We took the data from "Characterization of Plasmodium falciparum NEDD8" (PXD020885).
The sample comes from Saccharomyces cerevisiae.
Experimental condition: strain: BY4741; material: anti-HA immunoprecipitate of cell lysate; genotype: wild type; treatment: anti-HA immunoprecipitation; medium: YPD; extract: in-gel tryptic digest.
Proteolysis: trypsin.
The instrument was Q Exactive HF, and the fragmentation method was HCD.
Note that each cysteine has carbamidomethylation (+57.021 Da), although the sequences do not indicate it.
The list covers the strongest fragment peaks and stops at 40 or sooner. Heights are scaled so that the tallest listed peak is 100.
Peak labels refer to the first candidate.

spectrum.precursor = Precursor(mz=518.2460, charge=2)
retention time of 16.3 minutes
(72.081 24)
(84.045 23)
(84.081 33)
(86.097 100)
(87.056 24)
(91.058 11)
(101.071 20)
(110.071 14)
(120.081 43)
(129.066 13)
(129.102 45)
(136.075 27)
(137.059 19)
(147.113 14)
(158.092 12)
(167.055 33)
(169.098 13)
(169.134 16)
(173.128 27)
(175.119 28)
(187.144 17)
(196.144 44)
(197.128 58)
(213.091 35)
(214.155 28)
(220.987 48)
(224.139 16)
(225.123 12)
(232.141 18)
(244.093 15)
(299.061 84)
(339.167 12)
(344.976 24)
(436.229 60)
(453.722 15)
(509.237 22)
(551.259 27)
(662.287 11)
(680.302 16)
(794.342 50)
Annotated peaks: 175.12 [y1], 232.14 [y2], 436.23 [y4], 551.26 [y5], 680.30 [y6], 794.34 [y7], 158.09 [y1-17], 662.29 [y6-18], 224.14 [b2-18], 225.12 [b2-17], 339.17 [b3-17], 101.07 [a1], 214.16 [a2], 509.24 [precursor-18^2], 244.09 [int NE], 84.05 [immonium E-18], 86.10 [immonium L/I], 87.06 [immonium N], 120.08 [immonium F]
Call: QLNEDGFGR
Posterior probability: 99%
Formula: C43H66N14O16
Monoisotopic mass: 1034.4781 Da
Backbone bonds with an ion: 6 of 8
Protein's organism: Saccharomyces cerevisiae
Neutral mass: 1034.477 Da
Order taken from the database: Q1-L2, G6-F7